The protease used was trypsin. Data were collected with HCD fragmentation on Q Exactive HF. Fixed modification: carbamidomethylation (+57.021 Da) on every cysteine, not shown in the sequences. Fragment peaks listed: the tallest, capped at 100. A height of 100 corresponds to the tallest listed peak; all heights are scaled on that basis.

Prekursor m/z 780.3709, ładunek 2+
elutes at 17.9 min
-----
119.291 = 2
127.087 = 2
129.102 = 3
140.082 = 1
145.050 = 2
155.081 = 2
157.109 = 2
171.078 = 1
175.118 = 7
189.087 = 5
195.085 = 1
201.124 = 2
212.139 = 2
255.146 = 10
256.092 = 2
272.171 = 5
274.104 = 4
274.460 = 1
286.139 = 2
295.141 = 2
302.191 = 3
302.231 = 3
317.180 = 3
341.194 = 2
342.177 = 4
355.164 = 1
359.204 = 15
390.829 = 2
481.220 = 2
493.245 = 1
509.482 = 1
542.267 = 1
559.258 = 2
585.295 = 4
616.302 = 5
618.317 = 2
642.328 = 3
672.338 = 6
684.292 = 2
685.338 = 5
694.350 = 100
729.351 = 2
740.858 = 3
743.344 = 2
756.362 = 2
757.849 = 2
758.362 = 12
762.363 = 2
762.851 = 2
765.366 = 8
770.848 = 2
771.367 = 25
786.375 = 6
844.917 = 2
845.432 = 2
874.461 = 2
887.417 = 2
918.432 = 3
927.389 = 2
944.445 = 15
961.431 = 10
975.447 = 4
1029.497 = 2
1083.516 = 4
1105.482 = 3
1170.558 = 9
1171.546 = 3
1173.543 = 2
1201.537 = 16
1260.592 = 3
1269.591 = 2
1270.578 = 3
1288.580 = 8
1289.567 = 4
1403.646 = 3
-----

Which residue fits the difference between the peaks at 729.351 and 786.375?
The gap is 57.024, which matches glycine (G), residue mass 57.021.

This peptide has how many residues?
A total of 16 residues.

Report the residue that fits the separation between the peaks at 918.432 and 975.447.
gap=57.015; residue=glycine (G); residue mass=57.021

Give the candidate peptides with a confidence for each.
{"GDTVSRGTGSGPESPR": "almost certain, 99%"}

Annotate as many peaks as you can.
175.12 [y1]; 272.17 [y2]; 359.20 [y3]; 585.30 [y5]; 642.33 [y6]; 729.35 [y7]; 786.38 [y8]; 887.42 [y9]; 944.45 [y10]; 694.35 [y14++]; 274.10 [b3]; 616.30 [b6]; 918.43 [b10]; 975.45 [b11]; 1201.54 [b13]; 1288.58 [b14]; 157.11 [y1-H2O]; 255.15 [y2-NH3]; 341.19 [y3-H2O]; 342.18 [y3-NH3]; 1083.52 [y11-NH3]; 542.27 [y11-NH3++]; 1170.56 [y12-NH3]; 685.34 [y14-H2O++]; 743.34 [y15-NH3++]; 256.09 [b3-H2O]; 355.16 [b4-H2O]; 756.36 [b8-H2O]; 1270.58 [b14-H2O]; 1173.54 [a13]; 771.37 [p-H2O++]; 127.09 [int. GP-CO]; 155.08 [int. GP]; 201.12 [int. TV]

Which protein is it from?
Fibrinogen alpha chain (A0A452RFM8, Ursus americanus), residues 272 to 287 (not unique: other genes encoding it, 2).

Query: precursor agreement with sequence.
The computed m/z is 780.3741; the error is therefore -4.0 ppm.